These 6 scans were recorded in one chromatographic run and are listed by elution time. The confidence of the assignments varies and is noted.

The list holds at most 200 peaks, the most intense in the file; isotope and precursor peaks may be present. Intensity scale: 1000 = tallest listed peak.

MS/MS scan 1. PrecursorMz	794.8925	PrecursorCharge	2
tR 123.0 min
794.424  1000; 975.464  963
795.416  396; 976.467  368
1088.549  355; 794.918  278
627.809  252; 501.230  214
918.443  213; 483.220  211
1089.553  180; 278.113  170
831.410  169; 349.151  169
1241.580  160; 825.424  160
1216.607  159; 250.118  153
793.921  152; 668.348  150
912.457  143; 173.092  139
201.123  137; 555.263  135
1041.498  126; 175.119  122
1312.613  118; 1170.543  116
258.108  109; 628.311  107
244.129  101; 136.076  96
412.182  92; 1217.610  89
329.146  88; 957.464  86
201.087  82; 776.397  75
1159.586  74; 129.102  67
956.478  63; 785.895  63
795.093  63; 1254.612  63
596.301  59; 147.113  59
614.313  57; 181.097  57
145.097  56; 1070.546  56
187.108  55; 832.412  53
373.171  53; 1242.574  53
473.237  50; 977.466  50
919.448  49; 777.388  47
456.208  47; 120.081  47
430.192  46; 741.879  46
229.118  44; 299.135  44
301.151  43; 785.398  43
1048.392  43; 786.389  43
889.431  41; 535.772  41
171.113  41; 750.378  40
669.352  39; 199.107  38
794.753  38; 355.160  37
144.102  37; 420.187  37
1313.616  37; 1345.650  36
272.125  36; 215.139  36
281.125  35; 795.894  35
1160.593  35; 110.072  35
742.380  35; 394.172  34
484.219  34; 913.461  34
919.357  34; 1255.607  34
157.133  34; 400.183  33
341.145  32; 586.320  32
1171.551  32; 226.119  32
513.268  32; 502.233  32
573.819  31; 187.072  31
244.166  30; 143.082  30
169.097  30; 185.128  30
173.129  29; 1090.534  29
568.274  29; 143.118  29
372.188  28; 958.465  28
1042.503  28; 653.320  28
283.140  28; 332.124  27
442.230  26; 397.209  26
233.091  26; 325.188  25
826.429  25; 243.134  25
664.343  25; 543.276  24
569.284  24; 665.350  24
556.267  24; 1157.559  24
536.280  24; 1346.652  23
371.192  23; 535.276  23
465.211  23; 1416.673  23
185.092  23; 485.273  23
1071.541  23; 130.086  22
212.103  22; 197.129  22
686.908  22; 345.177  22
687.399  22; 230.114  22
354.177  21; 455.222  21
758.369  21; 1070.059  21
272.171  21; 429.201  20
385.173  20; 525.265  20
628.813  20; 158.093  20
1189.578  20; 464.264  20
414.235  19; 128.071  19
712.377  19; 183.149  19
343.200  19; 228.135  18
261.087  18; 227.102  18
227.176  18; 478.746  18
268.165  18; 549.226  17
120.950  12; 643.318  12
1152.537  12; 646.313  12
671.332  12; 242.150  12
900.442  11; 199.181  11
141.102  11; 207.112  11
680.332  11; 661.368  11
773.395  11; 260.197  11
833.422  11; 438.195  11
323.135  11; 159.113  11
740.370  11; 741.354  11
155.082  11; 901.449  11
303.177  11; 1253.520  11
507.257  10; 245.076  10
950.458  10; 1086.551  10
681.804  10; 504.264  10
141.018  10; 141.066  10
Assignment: TAAEGAVGSYIHT(+27.99)GAR [85%]
Cleavages seen: 9 of 15
Annotation: y1 at 175.12, y3 at 303.18, y5 at 569.28, y10 at 1088.55, y11 at 1159.59, y12 at 1216.61, y13 at 1345.65, b2 at 173.09, b3 at 244.13, b4 at 373.17, b5 at 430.19, b6 at 501.23, b12 at 1157.56, y1-NH3 at 158.09, y10-H2O at 1070.55, y10-H2O²⁺ at 535.77, b2-H2O at 155.08, b3-H2O at 226.12, b4-H2O at 355.16, b5-H2O at 412.18, b6-H2O at 483.22, a2 at 145.10, a4 at 345.18, a6 at 473.24, int. GAV at 228.14, int. AEG at 258.11, int. AAE at 272.13, int. AAEG at 329.15, H immonium at 110.07, Y immonium at 136.08, b6-H2O 13C at 484.22, b6 13C at 502.23, y10-H2O 13C at 1071.54, y10 13C at 1089.55, y11 13C at 1160.59, y12 13C at 1217.61, y13 13C at 1346.65

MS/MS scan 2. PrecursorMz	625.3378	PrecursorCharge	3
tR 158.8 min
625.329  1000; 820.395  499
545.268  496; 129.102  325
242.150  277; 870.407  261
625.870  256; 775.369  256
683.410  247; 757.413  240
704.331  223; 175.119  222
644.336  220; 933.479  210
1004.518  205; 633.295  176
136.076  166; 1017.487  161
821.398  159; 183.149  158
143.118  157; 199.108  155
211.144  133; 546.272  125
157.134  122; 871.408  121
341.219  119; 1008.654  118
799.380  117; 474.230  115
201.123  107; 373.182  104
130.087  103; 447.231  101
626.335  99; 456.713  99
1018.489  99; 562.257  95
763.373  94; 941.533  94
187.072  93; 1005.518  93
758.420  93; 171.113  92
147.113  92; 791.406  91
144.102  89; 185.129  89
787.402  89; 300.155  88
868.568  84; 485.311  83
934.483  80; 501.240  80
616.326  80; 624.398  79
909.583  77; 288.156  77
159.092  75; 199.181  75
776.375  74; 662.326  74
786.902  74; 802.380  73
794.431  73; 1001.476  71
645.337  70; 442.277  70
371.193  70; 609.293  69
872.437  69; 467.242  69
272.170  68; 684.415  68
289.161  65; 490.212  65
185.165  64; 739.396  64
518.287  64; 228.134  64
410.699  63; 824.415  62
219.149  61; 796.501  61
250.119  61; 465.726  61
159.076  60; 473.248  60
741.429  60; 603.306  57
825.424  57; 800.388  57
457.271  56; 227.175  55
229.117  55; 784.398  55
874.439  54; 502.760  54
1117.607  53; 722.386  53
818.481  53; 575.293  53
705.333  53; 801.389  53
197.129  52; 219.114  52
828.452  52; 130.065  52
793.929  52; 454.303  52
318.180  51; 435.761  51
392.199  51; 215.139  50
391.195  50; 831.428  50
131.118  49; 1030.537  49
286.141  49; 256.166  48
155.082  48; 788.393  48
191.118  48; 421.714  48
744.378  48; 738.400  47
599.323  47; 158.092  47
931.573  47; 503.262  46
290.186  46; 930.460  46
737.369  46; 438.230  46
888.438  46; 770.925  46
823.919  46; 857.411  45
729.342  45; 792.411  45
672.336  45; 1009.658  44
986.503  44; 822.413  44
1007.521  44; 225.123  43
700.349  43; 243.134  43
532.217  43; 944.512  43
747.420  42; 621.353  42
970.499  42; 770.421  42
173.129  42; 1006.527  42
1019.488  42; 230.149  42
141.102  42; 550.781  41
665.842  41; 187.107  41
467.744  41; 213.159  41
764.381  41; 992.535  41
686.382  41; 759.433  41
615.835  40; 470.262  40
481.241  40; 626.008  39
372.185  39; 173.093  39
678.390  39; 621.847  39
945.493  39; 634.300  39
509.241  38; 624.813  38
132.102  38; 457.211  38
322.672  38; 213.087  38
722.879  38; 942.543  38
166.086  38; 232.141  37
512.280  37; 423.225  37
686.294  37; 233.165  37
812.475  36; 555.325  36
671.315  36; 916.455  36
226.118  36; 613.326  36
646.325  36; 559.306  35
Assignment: TK(+58.01)VDALAIAIGTSHGAYK [75%]
Annotation: y1 at 147.11, y4 at 438.23, y5 at 575.29, y6 at 662.33, y7 at 763.37, y8 at 820.40, y8²⁺ at 410.70, y9 at 933.48, y9²⁺ at 467.24, y10 at 1004.52, y10²⁺ at 502.76, y11 at 1117.61, y11²⁺ at 559.31, y16²⁺ at 793.93, b2 at 288.16, b7 at 757.41, b9 at 941.53, y1-H2O at 129.10, y1-NH3 at 130.09, y7-H2O²⁺ at 373.18, y8-H2O at 802.38, y9-NH3 at 916.46, y10-H2O at 986.50, b7-H2O at 739.40, b15-H2O²⁺ at 738.40, int. AIG at 242.15, int. ALA at 256.17, int. VDA at 286.14, int. DAL at 300.16, int. DALA at 371.19, Y immonium at 136.08, y9²⁺ 13C at 467.74, y10²⁺ 13C at 503.26, b7 13C at 758.42, y7 13C at 764.38, y16²⁺ 13C at 794.43, y8 13C at 821.40, y9 13C at 934.48, b9 13C at 942.54, y10 13C at 1005.52, y10 13C2 at 1006.53

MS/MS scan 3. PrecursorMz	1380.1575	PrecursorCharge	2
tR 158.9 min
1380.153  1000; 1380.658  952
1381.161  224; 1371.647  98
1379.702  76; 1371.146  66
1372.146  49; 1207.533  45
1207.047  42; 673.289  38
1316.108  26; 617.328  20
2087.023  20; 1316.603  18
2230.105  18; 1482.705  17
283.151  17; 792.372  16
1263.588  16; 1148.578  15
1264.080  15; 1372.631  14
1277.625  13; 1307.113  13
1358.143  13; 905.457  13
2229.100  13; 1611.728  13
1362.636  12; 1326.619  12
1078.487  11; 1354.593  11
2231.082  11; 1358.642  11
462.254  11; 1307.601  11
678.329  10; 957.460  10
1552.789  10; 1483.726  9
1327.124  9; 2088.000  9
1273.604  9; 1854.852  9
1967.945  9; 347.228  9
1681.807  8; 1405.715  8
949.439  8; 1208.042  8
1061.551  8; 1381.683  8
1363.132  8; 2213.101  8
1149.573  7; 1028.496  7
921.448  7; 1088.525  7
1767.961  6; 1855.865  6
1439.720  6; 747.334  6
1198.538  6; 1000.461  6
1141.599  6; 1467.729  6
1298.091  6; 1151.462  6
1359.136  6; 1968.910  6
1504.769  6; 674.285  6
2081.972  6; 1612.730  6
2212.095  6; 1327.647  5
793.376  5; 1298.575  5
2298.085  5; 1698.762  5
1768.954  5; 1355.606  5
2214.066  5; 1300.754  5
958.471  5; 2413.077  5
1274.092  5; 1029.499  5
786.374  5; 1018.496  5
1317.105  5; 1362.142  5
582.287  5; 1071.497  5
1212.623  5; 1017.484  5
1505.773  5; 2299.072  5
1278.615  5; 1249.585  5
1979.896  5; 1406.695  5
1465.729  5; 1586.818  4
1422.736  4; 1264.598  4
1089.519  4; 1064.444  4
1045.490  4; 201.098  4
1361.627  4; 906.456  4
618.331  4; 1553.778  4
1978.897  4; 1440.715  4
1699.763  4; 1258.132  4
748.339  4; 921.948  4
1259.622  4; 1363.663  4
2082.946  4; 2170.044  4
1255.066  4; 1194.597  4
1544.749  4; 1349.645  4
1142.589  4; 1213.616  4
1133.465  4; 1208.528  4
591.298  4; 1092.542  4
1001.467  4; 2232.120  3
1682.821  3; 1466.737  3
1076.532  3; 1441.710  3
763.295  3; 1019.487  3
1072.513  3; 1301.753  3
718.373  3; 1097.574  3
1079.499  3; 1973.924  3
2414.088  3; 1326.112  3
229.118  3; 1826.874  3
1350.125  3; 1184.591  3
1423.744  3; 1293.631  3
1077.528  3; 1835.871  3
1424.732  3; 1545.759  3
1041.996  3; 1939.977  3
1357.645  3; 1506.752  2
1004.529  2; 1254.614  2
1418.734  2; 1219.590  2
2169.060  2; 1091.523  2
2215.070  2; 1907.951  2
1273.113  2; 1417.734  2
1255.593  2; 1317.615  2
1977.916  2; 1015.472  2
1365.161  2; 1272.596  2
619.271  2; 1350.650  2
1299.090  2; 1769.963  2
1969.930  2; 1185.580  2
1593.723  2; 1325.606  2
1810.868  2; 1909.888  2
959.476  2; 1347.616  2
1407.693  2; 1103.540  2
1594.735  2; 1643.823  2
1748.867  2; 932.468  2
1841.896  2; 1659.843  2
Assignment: no confident match

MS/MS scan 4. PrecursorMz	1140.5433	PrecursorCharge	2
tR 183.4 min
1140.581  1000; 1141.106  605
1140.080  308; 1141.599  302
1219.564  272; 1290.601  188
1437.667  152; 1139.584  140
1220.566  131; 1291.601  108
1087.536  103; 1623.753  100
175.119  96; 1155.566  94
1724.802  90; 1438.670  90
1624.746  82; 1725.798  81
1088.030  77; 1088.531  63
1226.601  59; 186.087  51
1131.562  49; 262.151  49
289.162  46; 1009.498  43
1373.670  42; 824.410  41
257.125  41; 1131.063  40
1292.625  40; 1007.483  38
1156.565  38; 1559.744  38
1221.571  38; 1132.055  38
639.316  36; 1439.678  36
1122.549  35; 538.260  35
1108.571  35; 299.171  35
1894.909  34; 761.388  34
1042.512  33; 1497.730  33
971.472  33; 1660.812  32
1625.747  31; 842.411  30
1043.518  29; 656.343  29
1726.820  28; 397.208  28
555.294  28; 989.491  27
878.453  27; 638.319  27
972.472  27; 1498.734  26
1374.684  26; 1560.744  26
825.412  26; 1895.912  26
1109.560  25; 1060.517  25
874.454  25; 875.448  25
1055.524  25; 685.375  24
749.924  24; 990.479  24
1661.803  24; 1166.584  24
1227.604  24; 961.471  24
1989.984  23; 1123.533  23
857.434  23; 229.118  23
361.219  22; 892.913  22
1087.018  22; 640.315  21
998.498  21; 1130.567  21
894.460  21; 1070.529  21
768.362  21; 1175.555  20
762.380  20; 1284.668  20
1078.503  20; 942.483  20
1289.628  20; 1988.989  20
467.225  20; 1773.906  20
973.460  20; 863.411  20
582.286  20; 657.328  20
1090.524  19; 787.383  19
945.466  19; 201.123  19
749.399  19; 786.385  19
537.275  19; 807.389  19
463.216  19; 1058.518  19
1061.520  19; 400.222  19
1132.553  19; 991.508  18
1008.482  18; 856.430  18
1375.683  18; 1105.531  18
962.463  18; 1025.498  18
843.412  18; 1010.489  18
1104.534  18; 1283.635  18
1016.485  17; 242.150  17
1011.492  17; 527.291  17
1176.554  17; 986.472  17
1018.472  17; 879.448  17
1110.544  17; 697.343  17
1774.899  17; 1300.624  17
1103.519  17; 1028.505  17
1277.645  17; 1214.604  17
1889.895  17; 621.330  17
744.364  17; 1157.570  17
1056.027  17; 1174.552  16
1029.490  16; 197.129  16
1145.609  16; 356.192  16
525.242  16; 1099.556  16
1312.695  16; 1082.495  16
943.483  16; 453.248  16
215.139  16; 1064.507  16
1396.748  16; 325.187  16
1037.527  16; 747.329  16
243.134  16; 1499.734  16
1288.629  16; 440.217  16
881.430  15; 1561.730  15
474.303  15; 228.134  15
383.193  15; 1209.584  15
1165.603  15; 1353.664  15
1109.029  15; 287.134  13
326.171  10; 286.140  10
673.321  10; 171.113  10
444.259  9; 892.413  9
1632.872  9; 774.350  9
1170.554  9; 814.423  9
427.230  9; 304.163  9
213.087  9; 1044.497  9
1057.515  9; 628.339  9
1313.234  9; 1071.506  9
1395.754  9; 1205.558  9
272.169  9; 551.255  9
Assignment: GQAQGLTWFAPDEEQM(+15.99)LVSR with an M+1 precursor [99%]
Cleavages seen: 16 of 19
Annotation: y1 at 175.12, y2 at 262.15, y3 at 361.22, y4 at 474.30, y5 at 621.33, y6 at 749.40, y7 at 878.45, y8 at 1007.48, y10 at 1219.56, y11 at 1290.60, y12 at 1437.67, y13 at 1623.75, y14 at 1724.80, y16 at 1894.91, b2 at 186.09, b3 at 257.13, b6 at 555.29, b7 at 656.34, b8 at 842.41, b9 at 989.49, b10 at 1060.52, y8-CH4SO at 943.48, y9-CH4SO at 1058.52, y10-CH4SO at 1155.57, y11-CH4SO at 1226.60, y12-CH4SO at 1373.67, y13-CH4SO at 1559.74, b6-H2O at 537.28, b6-NH3 at 538.26, b7-H2O at 638.32, b7-NH3 at 639.32, b8-H2O at 824.41, b9-H2O at 971.47, b10-H2O at 1042.51, a6 at 527.29, a7 at 628.34, a8 at 814.42, int. GL at 171.11, int. LT-H2O at 197.13, int. PD at 213.09, int. LT at 215.14, int. QGL at 299.17, int. QGLT at 400.22, b7-NH3 13C at 640.32, b8-H2O 13C at 825.41, b8 13C at 843.41, b9-H2O 13C at 972.47, y8 13C at 1008.48, b10-H2O 13C at 1043.52, b10 13C at 1061.52, y10-CH4SO 13C at 1156.57, y10-CH4SO 13C2 at 1157.57, y10 13C at 1220.57, y10 13C2 at 1221.57, y11-CH4SO 13C at 1227.60, y11 13C at 1291.60, y12-CH4SO 13C at 1374.68, y12-CH4SO 13C2 at 1375.68, y12 13C at 1438.67, y12 13C2 at 1439.68, y13-CH4SO 13C at 1560.74, y13 13C at 1624.75, y13 13C2 at 1625.75, y14 13C at 1725.80, y16 13C at 1895.91

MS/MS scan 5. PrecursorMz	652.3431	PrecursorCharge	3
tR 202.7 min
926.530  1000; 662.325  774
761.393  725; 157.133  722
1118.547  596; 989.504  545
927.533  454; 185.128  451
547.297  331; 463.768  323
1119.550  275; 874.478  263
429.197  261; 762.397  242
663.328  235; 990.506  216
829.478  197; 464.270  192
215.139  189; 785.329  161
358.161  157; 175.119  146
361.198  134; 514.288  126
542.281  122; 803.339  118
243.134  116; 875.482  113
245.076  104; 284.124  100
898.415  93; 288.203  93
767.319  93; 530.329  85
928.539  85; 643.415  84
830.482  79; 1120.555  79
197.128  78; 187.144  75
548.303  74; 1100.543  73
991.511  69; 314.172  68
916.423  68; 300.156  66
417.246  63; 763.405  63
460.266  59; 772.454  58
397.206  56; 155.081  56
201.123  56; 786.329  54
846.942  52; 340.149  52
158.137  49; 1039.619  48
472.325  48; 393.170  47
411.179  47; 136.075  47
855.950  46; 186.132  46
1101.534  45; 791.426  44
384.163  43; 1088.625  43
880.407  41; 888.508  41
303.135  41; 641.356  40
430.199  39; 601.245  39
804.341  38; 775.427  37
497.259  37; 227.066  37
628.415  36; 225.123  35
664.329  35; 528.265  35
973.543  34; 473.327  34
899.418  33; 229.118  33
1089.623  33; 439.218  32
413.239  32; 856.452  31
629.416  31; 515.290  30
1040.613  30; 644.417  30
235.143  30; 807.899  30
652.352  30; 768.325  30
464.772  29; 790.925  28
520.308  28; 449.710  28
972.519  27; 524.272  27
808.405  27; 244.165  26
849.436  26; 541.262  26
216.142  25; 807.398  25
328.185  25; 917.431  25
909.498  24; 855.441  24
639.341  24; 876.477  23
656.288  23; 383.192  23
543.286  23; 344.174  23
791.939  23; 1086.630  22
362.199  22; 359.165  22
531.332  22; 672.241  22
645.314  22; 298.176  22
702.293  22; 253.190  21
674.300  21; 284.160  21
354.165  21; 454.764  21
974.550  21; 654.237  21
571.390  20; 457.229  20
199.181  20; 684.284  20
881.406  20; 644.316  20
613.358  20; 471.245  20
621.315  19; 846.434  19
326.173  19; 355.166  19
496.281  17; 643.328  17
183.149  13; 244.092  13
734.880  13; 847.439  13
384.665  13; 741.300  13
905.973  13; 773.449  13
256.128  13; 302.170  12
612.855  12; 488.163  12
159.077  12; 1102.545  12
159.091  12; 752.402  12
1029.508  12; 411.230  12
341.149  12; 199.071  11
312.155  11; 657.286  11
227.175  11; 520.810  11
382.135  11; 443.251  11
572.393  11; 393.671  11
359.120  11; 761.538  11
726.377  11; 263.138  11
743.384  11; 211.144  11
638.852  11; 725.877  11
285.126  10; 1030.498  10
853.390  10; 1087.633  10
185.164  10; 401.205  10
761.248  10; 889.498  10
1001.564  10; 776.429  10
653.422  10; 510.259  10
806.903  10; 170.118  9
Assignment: VE(+14.02)DAGDTTLLPGELIELR [65%] or VED(+14.02)AGDTTLLPGELIELR [25%]
The peaks do not settle the modification site.
Annotation, assuming the first: y1 at 175.12, y2 at 288.20, y3 at 417.25, y4 at 530.33, y5 at 643.42, y6 at 772.45, y7 at 829.48, y8 at 926.53, y8²⁺ at 463.77, y9 at 1039.62, y9²⁺ at 520.31, b2 at 243.13, b3 at 358.16, b4 at 429.20, b6 at 601.25, b7 at 702.29, b8 at 803.34, b9 at 916.42, b10 at 1029.51, y8-NH3 at 909.50, y8-H2O²⁺ at 454.76, y15-NH3²⁺ at 790.93, b2-H2O at 225.12, b3-H2O at 340.15, b7-H2O at 684.28, b8-H2O at 785.33, b9-H2O at 898.42, a2 at 215.14, a4 at 401.21, a7 at 674.30, parent³⁺ at 652.35, int. DAG at 244.09, int. PGE at 284.12, int. GEL at 300.16, int. DAGD at 359.12, int. LPGE at 397.21, int. GELI at 413.24, a2 13C at 216.14, int. PGE 13C at 285.13, b3-H2O 13C at 341.15, b3 13C at 359.17, b4 13C at 430.20, y8²⁺ 13C at 464.27, y8²⁺ 13C2 at 464.77, y9²⁺ 13C at 520.81, y4 13C at 531.33, y5 13C at 644.42, b8-H2O 13C at 786.33, y15-NH3²⁺ 13C at 791.43, b8 13C at 804.34, y7 13C at 830.48, b9-H2O 13C at 899.42, b9 13C at 917.43, y8 13C at 927.53, y8 13C2 at 928.54

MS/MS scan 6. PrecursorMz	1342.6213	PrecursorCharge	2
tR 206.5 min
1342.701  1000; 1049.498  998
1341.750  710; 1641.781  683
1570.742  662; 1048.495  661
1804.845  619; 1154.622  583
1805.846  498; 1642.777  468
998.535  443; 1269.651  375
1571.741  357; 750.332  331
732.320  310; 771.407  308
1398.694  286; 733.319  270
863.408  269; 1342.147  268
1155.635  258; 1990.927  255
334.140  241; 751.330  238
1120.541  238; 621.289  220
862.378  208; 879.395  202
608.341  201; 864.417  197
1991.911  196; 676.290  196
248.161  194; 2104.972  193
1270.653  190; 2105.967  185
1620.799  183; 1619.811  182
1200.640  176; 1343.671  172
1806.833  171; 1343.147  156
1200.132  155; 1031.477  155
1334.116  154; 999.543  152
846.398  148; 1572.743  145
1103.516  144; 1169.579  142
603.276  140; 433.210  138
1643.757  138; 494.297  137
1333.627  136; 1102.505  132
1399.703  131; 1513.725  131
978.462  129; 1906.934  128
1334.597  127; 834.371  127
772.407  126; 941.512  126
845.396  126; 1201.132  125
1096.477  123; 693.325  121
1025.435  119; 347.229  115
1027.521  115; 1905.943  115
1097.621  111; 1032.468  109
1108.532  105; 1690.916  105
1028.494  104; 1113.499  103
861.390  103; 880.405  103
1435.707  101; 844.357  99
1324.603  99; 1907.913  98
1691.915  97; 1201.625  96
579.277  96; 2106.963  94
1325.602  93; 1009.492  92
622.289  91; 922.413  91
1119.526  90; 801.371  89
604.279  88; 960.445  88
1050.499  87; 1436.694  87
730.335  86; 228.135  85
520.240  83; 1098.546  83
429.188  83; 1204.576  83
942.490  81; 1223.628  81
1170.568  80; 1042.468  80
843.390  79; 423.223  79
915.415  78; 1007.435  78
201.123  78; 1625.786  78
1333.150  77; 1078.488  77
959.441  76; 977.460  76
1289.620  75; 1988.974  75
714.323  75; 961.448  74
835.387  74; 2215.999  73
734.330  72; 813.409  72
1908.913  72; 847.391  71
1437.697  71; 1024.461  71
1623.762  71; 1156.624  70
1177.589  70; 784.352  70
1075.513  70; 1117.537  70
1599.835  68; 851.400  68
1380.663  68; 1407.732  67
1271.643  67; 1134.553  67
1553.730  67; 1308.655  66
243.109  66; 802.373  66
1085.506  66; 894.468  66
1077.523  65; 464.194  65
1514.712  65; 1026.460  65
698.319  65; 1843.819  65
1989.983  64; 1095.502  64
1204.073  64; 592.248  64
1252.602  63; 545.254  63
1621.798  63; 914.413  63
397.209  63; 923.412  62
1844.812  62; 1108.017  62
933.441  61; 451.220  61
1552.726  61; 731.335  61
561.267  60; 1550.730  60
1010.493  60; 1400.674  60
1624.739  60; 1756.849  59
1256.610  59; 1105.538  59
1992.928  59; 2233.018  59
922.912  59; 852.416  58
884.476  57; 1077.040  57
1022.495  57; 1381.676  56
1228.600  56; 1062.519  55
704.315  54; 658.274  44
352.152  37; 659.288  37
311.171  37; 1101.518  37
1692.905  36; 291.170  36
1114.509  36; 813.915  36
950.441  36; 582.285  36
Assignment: YSTVQNWYAGDEDGVGGIYNFVTK with an M+1 precursor [99%]
Cleavages seen: 18 of 23
Annotation: y2 at 248.16, y3 at 347.23, y4 at 494.30, y5 at 608.34, y6 at 771.41, y8 at 941.51, y9 at 998.54, y11 at 1154.62, y12 at 1269.65, y13 at 1398.69, y14 at 1513.73, y15 at 1570.74, y16 at 1641.78, y17 at 1804.85, y18 at 1990.93, y19 at 2104.97, y20 at 2233.02, b3 at 352.15, b4 at 451.22, b5 at 579.28, b6 at 693.33, b7 at 879.40, b8 at 1042.47, b9 at 1113.50, y15-H2O at 1552.73, y15-NH3 at 1553.73, y16-H2O at 1623.76, y16-NH3 at 1624.74, y20-NH3 at 2216.00, y20-H2O²⁺ at 1108.02, b3-H2O at 334.14, b4-H2O at 433.21, b5-H2O at 561.27, b6-NH3 at 676.29, b7-H2O at 861.39, b7-NH3 at 862.38, b8-H2O at 1024.46, b8-NH3 at 1025.44, b9-H2O at 1095.50, b9-NH3 at 1096.48, a4 at 423.22, a9 at 1085.51, int. TV at 201.12, int. VQ at 228.14, int. QN at 243.11, int. QNW at 429.19, int. NWY at 464.19, y6 13C at 772.41, b7 13C at 880.41, y9 13C at 999.54, b9 13C at 1114.51, y11 13C at 1155.64, y12 13C at 1270.65, y13 13C at 1399.70, y15 13C at 1571.74, y15 13C2 at 1572.74, y16 13C at 1642.78, y17 13C at 1805.85, y19 13C at 2105.97, y19 13C2 at 2106.96

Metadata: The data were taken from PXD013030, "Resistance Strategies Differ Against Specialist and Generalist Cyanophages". Experimental condition: organism: Synechococcus; treatment: cyanophage infection. Proteins were digested with trypsin. Recorded with HCD fragmentation (instrument: Q Exactive).